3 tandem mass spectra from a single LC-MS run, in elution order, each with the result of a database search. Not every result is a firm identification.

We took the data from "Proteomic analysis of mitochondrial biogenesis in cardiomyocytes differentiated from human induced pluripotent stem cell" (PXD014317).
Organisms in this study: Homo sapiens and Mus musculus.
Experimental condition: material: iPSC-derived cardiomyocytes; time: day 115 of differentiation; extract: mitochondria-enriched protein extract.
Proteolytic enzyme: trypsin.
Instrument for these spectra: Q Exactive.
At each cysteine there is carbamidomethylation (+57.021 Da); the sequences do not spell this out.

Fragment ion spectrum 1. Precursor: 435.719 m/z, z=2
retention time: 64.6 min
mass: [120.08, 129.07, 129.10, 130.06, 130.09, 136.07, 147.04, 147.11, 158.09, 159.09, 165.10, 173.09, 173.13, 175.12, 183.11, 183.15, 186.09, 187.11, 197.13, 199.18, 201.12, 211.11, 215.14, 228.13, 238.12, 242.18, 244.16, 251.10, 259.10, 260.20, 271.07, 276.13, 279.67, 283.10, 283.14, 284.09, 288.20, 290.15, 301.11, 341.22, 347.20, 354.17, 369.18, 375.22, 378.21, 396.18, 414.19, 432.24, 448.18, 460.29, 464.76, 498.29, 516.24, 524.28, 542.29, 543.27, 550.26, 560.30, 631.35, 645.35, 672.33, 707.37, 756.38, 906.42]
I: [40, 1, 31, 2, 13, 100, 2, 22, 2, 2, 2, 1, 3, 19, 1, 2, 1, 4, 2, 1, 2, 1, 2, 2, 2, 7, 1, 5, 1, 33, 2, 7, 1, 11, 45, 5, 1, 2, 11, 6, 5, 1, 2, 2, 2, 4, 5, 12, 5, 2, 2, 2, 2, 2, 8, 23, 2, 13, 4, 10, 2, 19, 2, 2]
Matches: {"YFQGDLK": "98%"}
PTMs: none
Elemental formula: C41H59N9O12
Explained intensity: 75%
Precursor neutral mass: 869.423 Da
Fragment assignments:
120.08	imm F
129.10	y1-H2O
130.09	y1-NH3
136.07	imm Y
147.11	y1
158.09	internal QG-CO
186.09	internal QG
242.18	y2-H2O
260.20	y2
276.13	internal FQ
283.14	a2
301.11	internal QGD
375.22	y3
414.19	internal QGDL
432.24	y4
448.18	internal FQGD
542.29	y5-H2O
543.27	y5-NH3
560.30	y5
707.37	y6

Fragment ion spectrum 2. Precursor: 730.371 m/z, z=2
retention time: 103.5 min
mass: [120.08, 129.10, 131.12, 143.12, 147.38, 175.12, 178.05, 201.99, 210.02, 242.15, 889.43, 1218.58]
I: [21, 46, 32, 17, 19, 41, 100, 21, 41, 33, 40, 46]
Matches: {"LQSLEQETGDIAR": "65%"}
Precursor neutral mass: 1458.727 Da
Fragment assignments:
175.12	y1
242.15	b2
889.43	y8
1218.58	y11

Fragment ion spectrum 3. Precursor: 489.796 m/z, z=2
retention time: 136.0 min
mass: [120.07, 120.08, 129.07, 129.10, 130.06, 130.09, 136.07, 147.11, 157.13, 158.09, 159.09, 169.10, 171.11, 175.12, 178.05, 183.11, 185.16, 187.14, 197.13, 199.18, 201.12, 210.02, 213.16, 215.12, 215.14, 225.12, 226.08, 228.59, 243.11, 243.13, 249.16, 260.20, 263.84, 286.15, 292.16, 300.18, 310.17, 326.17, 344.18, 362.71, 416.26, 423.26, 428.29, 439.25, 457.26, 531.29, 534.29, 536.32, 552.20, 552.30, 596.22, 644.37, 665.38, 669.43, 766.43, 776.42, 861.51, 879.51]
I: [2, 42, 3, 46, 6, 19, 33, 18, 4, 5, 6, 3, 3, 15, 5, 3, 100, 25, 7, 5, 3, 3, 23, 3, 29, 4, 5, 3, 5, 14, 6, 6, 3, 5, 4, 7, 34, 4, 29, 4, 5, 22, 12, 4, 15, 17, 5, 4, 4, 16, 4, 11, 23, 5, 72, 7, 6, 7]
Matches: {"VLTLELYK": "99%"}
PTMs: none
Elemental formula: C47H79N9O13
Explained intensity: 71%
Precursor neutral mass: 977.577 Da
Fragment assignments:
129.10	y1-H2O
130.09	y1-NH3
136.07	imm Y
147.11	y1
185.16	a2
187.14	internal LT-CO
197.13	internal LT-H2O
213.16	b2
215.14	internal LT
225.12	internal LE-H2O
243.13	internal LE
292.16	y2-H2O
310.17	y2
326.17	internal TLE-H2O
344.18	internal TLE
423.26	y3
457.26	internal LTLE
534.29	y4-H2O
552.30	y4
665.38	y5
766.43	y6
861.51	y7-H2O
879.51	y7